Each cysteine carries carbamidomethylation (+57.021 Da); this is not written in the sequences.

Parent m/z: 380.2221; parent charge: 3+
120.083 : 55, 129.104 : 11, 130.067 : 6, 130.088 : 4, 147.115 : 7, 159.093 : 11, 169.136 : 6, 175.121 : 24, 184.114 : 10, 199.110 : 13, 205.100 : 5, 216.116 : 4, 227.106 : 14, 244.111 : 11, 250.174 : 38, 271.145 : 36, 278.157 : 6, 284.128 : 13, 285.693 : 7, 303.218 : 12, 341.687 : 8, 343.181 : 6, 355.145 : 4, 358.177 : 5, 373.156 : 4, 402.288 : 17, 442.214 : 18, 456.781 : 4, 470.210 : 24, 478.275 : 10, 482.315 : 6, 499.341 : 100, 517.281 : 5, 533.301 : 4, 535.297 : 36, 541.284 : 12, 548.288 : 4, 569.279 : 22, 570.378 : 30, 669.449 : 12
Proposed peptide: PEGWVAPVKR (99%)
Molecular formula: C53H83N15O13 | Calculated monoisotopic mass: 1137.6295 Da | Mass error: +13.1 ppm | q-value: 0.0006 | Precursor neutral mass: 1137.644 Da | Specificity: one end was not made by the enzyme
Identified fragments: y1 175.12; y2 303.22; y3 402.29; y4 499.34; y4^2 250.17; y5 570.38; y5^2 285.69; y6 669.45; y8^2 456.78; b2 227.11; b3 284.13; b4 470.21; b5 569.28; y4-17 482.32; a2 199.11; a4 442.21; a5 541.28; int GW-28 216.12; int GW 244.11; int GWV 343.18; int EGW-18 355.15; int EGW 373.16; immonium W 159.09

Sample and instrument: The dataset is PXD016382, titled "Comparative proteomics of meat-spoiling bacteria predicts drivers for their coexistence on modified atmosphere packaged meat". Recorded for this sample: material: bacterial cells; medium: meat simulation medium; time: exponential growth phase. The enzyme used for digestion was trypsin. Instrument and fragmentation method: Q Exactive HF-X, HCD.